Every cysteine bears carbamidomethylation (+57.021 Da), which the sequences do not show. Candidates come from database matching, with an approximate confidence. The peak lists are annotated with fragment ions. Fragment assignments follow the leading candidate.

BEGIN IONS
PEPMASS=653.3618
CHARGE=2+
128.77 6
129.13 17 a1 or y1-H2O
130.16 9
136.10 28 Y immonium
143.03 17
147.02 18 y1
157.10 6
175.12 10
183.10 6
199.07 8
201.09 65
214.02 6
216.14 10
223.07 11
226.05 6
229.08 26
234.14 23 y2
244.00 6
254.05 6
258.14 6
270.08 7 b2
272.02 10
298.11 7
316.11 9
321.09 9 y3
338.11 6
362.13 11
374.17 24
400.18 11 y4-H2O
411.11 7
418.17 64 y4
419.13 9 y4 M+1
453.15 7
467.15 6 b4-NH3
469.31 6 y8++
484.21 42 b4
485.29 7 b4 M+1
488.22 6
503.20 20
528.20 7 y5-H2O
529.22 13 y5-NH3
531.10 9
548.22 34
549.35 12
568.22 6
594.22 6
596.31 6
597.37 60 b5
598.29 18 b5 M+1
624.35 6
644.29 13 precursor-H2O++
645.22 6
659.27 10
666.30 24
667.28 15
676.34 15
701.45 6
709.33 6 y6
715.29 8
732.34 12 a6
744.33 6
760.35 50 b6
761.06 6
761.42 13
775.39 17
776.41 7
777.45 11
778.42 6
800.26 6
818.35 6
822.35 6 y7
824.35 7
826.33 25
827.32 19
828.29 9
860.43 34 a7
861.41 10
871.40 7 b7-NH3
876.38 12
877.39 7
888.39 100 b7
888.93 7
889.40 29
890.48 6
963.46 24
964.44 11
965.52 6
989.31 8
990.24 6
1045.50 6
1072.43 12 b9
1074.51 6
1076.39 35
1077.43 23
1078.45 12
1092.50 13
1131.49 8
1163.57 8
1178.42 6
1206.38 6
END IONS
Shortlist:
  RIVDIYQPSSK [firm, 99%]
Modifications: none; Precursor mass error: +0.2 ppm; Matched intensity: 40%; Cleavages seen: 9 of 10; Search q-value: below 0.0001; Species: Trichodesmium erythraeum; Stretches of unproven order: R1-I2

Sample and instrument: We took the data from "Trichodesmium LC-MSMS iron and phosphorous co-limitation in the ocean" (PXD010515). This one is from Trichodesmium erythraeum IMS101. Experimental condition: strain: IMS101. The digest was prepared with trypsin. Analysis was carried out on Orbitrap Fusion. Fragments were measured at unit resolution, so match them within 0.5 m/z.